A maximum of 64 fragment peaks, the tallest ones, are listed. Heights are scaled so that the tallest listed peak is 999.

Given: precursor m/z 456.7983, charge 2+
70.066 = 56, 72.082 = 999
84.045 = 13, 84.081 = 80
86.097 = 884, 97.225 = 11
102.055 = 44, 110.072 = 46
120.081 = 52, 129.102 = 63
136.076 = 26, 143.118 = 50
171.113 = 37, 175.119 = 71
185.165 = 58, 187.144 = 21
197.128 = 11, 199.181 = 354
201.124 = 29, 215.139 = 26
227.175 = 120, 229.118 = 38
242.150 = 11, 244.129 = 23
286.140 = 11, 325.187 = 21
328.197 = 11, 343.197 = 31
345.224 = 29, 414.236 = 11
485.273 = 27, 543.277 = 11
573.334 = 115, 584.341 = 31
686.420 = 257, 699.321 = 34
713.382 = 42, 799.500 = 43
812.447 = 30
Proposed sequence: LLLDLGLR
Posterior probability: 0.99
Modified residues: none
Molecular formula: C42H77N11O11
Explained intensity: 54%
Bond coverage: 5 of 7
From protein: SNF2/helicase domain protein (MXAN_5351, Q1D1H2)
Taxon: Myxococcus xanthus
Precursor neutral mass: 911.582 Da
Order not fixed by the main ion series: D4-L5, G6-L7
Ion assignments: 175.119 (y1) | 345.224 (y3) | 573.334 (y5) | 686.420 (y6) | 799.500 (y7) | 227.175 (b2) | 328.197 (y3-NH3) | 199.181 (a2) | 143.118 (int LG-CO) | 171.113 (int LG) | 201.124 (int LD-CO) | 229.118 (int LD) | 286.140 (int DLG) | 86.097 (imm L/I)

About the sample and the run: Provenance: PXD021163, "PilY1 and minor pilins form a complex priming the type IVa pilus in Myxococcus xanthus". The sample was sourced from Myxococcus xanthus DK 1622. Digested with trypsin. MS instrument: Q Exactive.